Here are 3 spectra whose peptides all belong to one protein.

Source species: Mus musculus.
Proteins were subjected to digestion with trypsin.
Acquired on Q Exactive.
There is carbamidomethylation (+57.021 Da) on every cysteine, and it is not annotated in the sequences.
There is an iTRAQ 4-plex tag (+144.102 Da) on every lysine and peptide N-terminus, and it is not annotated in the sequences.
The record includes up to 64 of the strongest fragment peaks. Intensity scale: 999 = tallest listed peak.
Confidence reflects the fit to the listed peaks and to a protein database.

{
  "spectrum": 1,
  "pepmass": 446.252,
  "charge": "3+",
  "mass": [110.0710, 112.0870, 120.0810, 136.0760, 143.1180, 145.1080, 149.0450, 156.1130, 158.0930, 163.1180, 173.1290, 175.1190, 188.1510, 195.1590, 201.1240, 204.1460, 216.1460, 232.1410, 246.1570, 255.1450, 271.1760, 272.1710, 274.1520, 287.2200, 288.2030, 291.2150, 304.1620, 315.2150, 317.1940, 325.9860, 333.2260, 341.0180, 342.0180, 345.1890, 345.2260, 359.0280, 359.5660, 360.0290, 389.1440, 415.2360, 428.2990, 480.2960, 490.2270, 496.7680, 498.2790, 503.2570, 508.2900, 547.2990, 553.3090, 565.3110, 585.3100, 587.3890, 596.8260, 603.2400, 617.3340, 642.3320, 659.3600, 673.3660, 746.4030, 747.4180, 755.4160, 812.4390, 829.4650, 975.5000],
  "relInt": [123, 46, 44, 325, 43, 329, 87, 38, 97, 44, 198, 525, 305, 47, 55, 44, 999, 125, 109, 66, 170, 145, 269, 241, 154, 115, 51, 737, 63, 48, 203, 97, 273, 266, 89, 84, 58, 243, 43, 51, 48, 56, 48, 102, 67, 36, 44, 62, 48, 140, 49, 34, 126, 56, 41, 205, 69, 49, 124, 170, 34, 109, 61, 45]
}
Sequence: SLYGLGSSRPR, 99%
Fragment assignments: 112.0870: imm. R-NH3, 136.0760: imm. Y, 145.1080: whole tag, 158.0930: y1-NH3, 175.1190: y1, 204.1460: a1, 232.1410: b1, 255.1450: y2-NH3, 272.1710: y2, 345.2260: b2, 415.2360: y8²⁺, 480.2960: a3, 496.7680: y9²⁺, 498.2790: y4-NH3, 508.2900: b3, 547.2990: b4-H2O, 553.3090: y10²⁺, 565.3110: b4, 585.3100: y5-NH3, 642.3320: y6-NH3, 659.3600: y6, 755.4160: y7-NH3, 812.4390: y8-NH3, 829.4650: y8, 975.5000: y9-NH3

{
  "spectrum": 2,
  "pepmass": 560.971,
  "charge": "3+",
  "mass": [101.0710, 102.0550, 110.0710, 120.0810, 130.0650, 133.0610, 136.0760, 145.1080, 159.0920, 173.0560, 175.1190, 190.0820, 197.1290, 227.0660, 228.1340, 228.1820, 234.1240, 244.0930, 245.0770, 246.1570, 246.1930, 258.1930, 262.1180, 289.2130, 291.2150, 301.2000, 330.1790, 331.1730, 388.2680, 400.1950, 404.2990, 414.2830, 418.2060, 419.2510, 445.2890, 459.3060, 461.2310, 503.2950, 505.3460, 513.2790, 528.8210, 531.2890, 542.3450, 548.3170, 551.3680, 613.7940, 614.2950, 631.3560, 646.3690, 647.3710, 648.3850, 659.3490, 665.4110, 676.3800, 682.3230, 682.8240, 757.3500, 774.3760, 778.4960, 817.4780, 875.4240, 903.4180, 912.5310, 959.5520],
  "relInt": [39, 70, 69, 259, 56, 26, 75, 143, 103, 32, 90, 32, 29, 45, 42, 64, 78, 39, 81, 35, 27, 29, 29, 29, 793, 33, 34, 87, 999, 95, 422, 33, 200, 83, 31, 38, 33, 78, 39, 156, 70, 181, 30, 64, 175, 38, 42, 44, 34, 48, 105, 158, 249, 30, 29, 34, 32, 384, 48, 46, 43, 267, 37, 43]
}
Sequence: ADSLQDEINFLK, 99%
Fragment assignments: 101.0710: imm. Q, 102.0550: imm. E, 120.0810: imm. F, 145.1080: whole tag, 227.0660: internal DE-H2O, 228.1340: internal IN, 234.1240: internal NF-CO, 244.0930: internal QD, 245.0770: internal DE, 262.1180: internal NF, 291.2150: y1, 331.1730: b2, 400.1950: b3-H2O, 404.2990: y2, 418.2060: b3, 503.2950: a4, 513.2790: b4-H2O, 531.2890: b4, 551.3680: y3, 631.3560: a5, 648.3850: y4-NH3, 659.3490: b5, 665.4110: y4, 757.3500: b6-NH3, 774.3760: b6, 778.4960: y5, 875.4240: a7, 903.4180: b7

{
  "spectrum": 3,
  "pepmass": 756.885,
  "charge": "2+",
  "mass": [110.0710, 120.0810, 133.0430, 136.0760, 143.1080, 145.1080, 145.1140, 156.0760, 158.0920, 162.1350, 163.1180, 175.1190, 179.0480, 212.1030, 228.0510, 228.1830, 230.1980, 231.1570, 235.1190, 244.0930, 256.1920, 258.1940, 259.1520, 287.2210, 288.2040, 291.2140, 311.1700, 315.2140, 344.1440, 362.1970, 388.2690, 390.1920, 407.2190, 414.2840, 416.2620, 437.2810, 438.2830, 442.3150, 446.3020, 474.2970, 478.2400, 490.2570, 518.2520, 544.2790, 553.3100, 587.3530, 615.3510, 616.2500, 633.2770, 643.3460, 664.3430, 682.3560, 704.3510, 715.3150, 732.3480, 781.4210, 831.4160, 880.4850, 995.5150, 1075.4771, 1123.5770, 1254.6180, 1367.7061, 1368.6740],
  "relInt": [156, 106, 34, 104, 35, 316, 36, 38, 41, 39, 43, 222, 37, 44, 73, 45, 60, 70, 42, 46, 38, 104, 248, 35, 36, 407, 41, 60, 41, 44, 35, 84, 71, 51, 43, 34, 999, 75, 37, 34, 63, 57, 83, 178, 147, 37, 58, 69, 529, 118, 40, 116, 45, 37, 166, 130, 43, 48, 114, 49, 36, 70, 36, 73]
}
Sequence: NMQDVVEDFK, 99%
Fragment assignments: 120.0810: imm. F, 145.1080: whole tag, 231.1570: a1, 244.0930: internal QD, 259.1520: b1, 291.2140: y1, 344.1440: internal VED, 362.1970: a2, 390.1920: b2, 438.2830: y2, 490.2570: a3, 518.2520: b3, 553.3100: y3, 616.2500: b4-NH3, 633.2770: b4, 664.3430: y4-H2O, 682.3560: y4, 704.3510: a5, 715.3150: b5-NH3, 732.3480: b5, 781.4210: y5, 831.4160: b6, 880.4850: y6, 995.5150: y7, 1075.4771: b8, 1123.5770: y8, 1254.6180: y9

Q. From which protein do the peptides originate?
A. Keratin, type II cytoskeletal 7 (Krt7, Q9DCV7).

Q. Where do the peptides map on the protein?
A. SLYGLGSSRPR (32-42), NMQDVVEDFK (162-171), ADSLQDEINFLK (209-220).

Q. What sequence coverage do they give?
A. Coverage 7% (33/457 residues).